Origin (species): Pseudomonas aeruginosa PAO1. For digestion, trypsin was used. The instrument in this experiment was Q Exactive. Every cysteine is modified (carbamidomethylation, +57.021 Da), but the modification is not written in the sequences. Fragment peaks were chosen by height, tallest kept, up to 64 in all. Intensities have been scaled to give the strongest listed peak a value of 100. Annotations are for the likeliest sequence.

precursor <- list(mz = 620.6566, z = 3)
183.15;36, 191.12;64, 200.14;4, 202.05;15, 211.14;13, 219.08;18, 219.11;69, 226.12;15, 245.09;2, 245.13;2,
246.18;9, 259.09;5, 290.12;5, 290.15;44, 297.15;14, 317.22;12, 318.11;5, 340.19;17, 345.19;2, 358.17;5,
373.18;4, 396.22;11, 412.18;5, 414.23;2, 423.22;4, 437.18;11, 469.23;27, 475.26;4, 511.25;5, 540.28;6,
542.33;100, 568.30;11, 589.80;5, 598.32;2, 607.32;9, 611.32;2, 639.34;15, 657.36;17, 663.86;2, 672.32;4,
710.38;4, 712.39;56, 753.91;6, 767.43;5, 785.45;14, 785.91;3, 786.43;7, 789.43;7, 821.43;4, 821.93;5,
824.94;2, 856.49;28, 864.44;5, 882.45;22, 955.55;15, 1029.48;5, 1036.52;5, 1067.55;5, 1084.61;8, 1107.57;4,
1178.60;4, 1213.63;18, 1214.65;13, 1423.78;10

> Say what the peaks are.
- int. PI-CO, 183.15
- a2, 191.12
- int. AK, 200.14
- int. PI, 211.14
- int. AM[Oxidation], 219.08
- b2, 219.11
- int. PQ, 226.12
- int. M[Oxidation]P, 245.09
- y2, 246.18
- int. EE, 259.09
- int. AAM[Oxidation], 290.12
- b3, 290.15
- int. PQA, 297.15
- y3, 317.22
- int. PIE, 340.19
- b4-CH4SO, 373.18
- int. PQAV, 396.22
- int. DPQA, 412.18
- int. VAKD, 414.23
- b4, 437.18
- int. PIEE, 469.23
- y5, 542.33
- int. PIEEV, 568.30
- y11-H2O^2+, 598.32
- y11^2+, 607.32
- y6-H2O, 639.34
- y6, 657.36
- y12^2+, 663.86
- y13^2+, 712.39
- y14-CH4SO^2+, 753.91
- y7, 785.45
- y14^2+, 785.91
- y15-CH4SO^2+, 789.43
- y15^2+, 821.43
- y15^2+ isotope, 821.93
- y8, 856.49
- y9, 955.55
- y10, 1084.61
- y11, 1213.63
- y13, 1423.78

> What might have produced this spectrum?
{"FAAM[Oxidation]PIEEVAKDPQAVK": "99%"}

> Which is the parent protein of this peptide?
Cbb3-type cytochrome c oxidase subunit (ccoP1, Q9I3G5), residues 126 to 142.